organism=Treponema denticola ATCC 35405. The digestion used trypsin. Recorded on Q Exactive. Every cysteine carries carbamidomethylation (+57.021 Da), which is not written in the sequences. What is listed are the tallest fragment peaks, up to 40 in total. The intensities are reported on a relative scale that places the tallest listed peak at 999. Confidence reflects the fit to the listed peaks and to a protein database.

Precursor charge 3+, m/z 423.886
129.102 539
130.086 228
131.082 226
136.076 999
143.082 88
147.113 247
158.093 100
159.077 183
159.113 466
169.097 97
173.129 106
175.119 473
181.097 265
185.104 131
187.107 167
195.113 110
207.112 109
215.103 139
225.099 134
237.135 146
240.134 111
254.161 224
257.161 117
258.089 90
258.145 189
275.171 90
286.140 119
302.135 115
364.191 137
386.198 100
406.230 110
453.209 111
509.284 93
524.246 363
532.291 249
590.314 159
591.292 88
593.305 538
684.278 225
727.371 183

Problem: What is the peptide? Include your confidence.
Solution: ASVDAVHSVEQK (very strong, 99%)

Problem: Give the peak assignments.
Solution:
147.11  y1
275.17  y2
590.31  y5
727.37  y6
364.19  y6^2
159.08  b2
258.15  b3
129.10  y1-18
130.09  y1-17
257.16  y2-18
591.29  y11-17^2
240.13  b3-18
131.08  a2
286.14  int VDA
302.14  int SVD
453.21  int HSVE